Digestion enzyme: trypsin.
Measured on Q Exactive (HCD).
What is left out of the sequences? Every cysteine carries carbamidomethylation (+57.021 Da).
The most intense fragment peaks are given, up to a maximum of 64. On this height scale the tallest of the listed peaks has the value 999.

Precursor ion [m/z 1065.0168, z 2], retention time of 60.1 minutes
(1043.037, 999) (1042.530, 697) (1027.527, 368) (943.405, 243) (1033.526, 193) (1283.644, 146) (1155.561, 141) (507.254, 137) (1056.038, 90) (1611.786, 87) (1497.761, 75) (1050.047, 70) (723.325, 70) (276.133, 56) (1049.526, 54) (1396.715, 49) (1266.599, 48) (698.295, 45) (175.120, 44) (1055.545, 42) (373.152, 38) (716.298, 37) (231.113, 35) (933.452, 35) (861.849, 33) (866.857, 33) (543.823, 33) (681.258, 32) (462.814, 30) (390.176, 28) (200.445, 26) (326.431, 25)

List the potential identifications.
QFNQNTIQIVGYTDSTGSR (99%)

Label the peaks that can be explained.
175.12: y(1) +R; 507.25: y(5); 723.33: y(7) +TD; 943.41: y(9) +GY; 1155.56: y(11) +IV; 1283.64: y(12) +Q; 1396.72: y(13) +I; 1497.76: y(14) +T; 1611.79: y(15) +N; 276.13: b(2) +QF; 390.18: b(3) +N; 1266.60: y(12)-NH3; 373.15: b(3)-NH3; 716.30: b(6)-NH3